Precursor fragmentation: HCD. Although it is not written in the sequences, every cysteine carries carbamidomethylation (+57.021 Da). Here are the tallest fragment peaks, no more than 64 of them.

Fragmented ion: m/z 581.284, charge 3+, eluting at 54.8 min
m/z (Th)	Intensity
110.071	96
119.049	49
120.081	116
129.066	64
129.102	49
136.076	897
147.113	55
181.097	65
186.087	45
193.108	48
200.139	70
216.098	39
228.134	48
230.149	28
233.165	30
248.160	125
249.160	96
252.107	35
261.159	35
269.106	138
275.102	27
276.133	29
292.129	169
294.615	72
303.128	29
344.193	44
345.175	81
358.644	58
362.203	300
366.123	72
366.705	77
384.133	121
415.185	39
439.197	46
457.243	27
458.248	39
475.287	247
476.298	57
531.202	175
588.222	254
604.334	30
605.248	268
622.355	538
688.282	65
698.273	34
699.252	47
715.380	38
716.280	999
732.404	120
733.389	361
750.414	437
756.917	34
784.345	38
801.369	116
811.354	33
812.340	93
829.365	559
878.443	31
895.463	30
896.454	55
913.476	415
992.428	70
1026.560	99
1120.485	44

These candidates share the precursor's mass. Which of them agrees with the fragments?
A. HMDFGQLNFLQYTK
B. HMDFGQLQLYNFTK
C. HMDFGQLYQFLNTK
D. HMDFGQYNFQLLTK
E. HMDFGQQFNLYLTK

Option C. Matched ions (b and y): 14 for A, 14 for B, 20 for C, 10 for D and 10 for E.

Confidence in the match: 99%
Matched peaks: y1 +K = 147.113, y2 +T = 248.160, y3 +N = 362.203, y4 +L = 475.287, y5 +F = 622.355, y6 +Q = 750.414, y7 +Y = 913.476, y7++ = 457.243, y8 +L = 1026.560, b2 +HM = 269.106, b3 +D = 384.133, b4 +F = 531.202, b5 +G = 588.222, b5++ = 294.615, b6 +Q = 716.280, b6++ = 358.644, b7 +L = 829.365, b7++ = 415.185, b8 +Y = 992.428, b9 +Q = 1120.485, y1-H2O = 129.102, y2-H2O = 230.149, y3-H2O = 344.193, y3-NH3 = 345.175, y6-H2O = 732.404, y6-NH3 = 733.389, y6-H2O++ = 366.705, y7-H2O = 895.463, y7-NH3 = 896.454, b3-H2O = 366.123, b6-H2O = 698.273, b6-NH3 = 699.252, b7-H2O = 811.354, b7-NH3 = 812.340, a6 = 688.282, a7 = 801.369, GQ internal = 186.087, LN-CO internal = 200.139, NT internal = 216.098, LN internal = 228.134, FL-CO internal = 233.165, FL internal = 261.159, QF internal = 276.133, YQ internal = 292.129, YQF internal = 439.197, imm(H) = 110.071, imm(F) = 120.081, imm(Y) = 136.076